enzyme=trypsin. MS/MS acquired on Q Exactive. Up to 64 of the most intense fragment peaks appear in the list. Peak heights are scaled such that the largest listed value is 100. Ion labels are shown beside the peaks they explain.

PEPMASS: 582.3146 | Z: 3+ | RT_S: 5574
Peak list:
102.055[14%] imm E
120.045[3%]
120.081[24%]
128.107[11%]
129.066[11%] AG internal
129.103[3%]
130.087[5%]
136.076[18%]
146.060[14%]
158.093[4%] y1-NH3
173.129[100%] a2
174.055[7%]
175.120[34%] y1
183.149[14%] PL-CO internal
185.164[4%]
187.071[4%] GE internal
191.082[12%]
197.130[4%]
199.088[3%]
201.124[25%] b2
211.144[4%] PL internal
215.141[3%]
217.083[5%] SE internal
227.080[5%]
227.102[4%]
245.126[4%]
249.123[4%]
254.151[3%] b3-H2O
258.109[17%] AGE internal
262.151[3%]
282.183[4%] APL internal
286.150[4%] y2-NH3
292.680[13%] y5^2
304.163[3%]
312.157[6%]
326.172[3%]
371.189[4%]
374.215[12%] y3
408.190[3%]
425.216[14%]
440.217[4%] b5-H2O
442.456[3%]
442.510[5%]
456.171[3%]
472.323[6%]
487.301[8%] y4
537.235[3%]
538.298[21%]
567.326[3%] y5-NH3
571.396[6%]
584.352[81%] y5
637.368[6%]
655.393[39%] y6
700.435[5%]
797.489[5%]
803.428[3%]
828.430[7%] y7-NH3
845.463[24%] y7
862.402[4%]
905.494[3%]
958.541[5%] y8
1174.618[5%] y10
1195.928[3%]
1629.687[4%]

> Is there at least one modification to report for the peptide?
Yes, specifically oxidation to kynurenine on W10.

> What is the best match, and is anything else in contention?
SIAGEISEIW(+3.99)APLAQR, probable, 90%